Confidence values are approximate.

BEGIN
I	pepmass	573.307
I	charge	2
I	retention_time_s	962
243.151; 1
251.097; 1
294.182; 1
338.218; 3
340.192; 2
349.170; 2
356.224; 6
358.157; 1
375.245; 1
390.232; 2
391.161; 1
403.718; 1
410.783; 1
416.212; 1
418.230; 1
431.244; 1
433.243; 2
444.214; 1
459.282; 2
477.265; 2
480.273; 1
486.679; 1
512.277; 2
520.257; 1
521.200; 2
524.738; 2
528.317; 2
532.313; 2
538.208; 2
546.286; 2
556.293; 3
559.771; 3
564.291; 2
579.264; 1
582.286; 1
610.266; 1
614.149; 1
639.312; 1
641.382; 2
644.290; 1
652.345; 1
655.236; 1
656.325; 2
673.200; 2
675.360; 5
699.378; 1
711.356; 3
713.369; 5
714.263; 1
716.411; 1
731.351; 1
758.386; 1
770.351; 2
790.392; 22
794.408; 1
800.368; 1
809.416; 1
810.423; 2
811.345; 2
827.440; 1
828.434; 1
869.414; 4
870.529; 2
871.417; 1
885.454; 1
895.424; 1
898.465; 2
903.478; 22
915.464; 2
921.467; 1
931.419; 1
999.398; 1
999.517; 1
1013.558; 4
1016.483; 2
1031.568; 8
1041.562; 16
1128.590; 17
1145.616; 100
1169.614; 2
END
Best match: NKLDELNATK - 0.90
Mods: none | Calculated mass: 1144.6088 Da | Explained intensity: 60% | Cleavages seen: 8 of 9 | Neutral mass: 1144.599 Da | Residues the ladder does not order: E5-L6
What each peak is: 433.243 -> y4, 675.360 -> y6, 790.392 -> y7, 903.478 -> y8, 1031.568 -> y9, 356.224 -> b3, 713.369 -> b6, 827.440 -> b7, 898.465 -> b8, 999.517 -> b9, 416.212 -> y4-NH3, 528.317 -> y5-H2O, 885.454 -> y8-H2O, 1013.558 -> y9-H2O, 338.218 -> b3-H2O, 582.286 -> b5-H2O, 809.416 -> b7-H2O, 1145.616 -> p

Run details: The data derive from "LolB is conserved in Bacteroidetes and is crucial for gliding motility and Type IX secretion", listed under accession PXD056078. The analysed material came from Flavobacterium johnsoniae. Protein cleavage by trypsin. The data come from timsTOF Pro.